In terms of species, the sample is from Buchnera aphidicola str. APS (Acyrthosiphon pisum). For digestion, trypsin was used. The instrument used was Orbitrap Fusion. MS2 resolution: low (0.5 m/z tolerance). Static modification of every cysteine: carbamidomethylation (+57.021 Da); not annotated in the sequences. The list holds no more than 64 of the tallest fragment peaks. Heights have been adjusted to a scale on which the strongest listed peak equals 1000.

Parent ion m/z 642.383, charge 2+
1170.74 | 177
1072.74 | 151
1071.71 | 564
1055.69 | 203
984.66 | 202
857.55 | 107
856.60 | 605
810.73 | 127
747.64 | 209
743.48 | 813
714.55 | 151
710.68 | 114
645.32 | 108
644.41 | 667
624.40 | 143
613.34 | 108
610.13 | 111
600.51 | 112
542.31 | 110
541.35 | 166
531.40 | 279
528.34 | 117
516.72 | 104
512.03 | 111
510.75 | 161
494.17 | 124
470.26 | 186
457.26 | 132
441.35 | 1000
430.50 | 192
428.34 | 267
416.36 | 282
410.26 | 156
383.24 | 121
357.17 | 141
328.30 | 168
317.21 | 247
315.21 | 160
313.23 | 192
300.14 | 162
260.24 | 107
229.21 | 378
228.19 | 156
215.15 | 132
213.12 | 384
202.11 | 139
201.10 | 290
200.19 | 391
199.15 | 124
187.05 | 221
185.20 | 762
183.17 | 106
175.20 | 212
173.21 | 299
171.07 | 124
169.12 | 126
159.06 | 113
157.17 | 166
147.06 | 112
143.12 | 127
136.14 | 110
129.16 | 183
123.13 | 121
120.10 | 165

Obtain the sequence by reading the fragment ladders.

Precursor at m/z 642.383 and 2+, hence neutral mass 1282.751 Da.

y series, read from the C-terminus, starting from water plus a proton (19.018):
y1 147.06: +128.04 = K/Q
y2 260.24: +113.18 = L/I
y3 317.21: +56.97 = G
y4 430.50: +113.29 = L/I
y6 600.51: +170.01 = possibly A + V, or G + L/I (order not shown)
y7 714.55: +114.04 = N
y(n) 1071.71: +357.16 = unidentified residues
y(n) 1170.74: +99.03 = V
MH+ minus the last y ion: 113.02 = L/I

Take a proton (1.007) as the start and read the b series from the N-terminus:
b2 213.12: +212.11 = possibly D + P, or L/I + V (order not shown)
b3 328.30: +115.18 = D
b4 457.26: +128.96 = E

Between the cleavages of b 457.26 and y 714.55, by the precursor mass: 112.96 = L/I

So far the sequence reads LVDELN[170.01 Da]LGL(K/Q), with masses in place of the unread parts. L stands for leucine or isoleucine, which have the same mass.

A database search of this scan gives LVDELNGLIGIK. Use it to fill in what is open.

170.01 = GL (calculated 170.106)
The peptide's calculated mass is 1282.750 Da.

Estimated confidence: 0.99
Fragment annotation: 185.20 = a2, 1071.71 = y10, 213.12 = b2, 317.21 = y3, 430.50 = y4, 129.16 = y1-H2O, 1170.74 = y11, 328.30 = b3, 300.14 = a3 or y3-NH3, 714.55 = y7, 1072.74 = y10 M+1, 457.26 = b4, 600.51 = y6, 147.06 = y1, 260.24 = y2